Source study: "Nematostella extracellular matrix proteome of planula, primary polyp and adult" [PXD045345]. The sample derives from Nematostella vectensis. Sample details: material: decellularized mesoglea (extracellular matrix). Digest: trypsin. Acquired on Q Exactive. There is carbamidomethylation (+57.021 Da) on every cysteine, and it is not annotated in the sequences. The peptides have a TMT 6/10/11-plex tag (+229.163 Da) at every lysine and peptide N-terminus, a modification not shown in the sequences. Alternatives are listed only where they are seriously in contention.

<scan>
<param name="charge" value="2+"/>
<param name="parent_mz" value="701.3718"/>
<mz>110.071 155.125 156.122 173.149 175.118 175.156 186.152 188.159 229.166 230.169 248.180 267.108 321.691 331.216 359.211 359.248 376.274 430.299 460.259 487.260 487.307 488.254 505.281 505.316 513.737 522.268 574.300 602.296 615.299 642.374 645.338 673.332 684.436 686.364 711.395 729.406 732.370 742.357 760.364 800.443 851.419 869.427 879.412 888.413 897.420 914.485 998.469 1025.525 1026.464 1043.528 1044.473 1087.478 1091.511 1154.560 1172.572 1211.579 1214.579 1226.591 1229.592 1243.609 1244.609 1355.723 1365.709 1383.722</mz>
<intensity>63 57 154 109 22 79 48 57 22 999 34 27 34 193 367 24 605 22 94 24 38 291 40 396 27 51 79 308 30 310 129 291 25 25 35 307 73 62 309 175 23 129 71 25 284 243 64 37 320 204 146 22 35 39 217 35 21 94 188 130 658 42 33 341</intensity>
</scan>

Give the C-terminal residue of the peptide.
Lysine (K).

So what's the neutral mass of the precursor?
The calculation (m/z − 1.00728) × 2 returns 1400.729 Da.

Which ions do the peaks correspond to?
376.27 y1, 505.32 y2, 642.37 y3, 729.41 y4, 800.44 y5, 914.49 y6, 1043.53 y7, 522.27 y7 2+, 359.21 b1, 488.25 b2, 602.30 b3, 673.33 b4, 760.36 b5, 897.42 b6, 1026.46 b7, 513.74 b7 2+, 359.25 y1-NH3, 487.31 y2-H2O, 711.40 y4-H2O, 1025.53 y7-H2O, 742.36 b5-H2O, 879.41 b6-H2O, 331.22 a1, 460.26 a2, 574.30 a3, 645.34 a4, 732.37 a5, 869.43 a6, 998.47 a7, 267.11 internal-HE, 110.07 immonium H, 230.17 cleaved tag

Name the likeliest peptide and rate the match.
EENASHEK 99%